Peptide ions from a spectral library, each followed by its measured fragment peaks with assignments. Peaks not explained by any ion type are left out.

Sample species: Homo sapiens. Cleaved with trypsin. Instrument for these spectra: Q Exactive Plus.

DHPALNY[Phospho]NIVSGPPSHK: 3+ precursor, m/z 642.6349
129.102 52 y1-H2O
147.112 22 y1
216.041 31 imm Y(ph)
225.098 21 a2
253.093 48 b2
446.171 39 b7^2+
468.257 20 y4
534.267 18 b5
565.311 43 y5
622.328 36 y6
648.304 29 b6
709.361 100 y7
808.430 50 y8
1005.384 83 b8
1118.463 31 b9
Confidence: 0.99

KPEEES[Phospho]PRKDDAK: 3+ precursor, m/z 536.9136
129.102 56 y1-H2O
130.085 11 y1-NH3
147.113 18 y1
200.138 7 y2-H2O
218.150 51 y2
226.154 7 b2
227.102 8 PE internal
333.177 7 y3
406.225 12 y7-H2O^2+
415.230 44 y7^2+
504.254 20 p-H3PO4^3+
578.780 8 y10-H3PO4^2+
612.310 25 PRKDD internal
643.308 13 y11-H3PO4^2+
647.306 51 b11-H3PO4^2+
682.823 49 b12-H3PO4^2+
691.830 100 y12-H3PO4^2+
696.303 8 b11^2+
740.815 10 y12^2+
Confidence: 0.99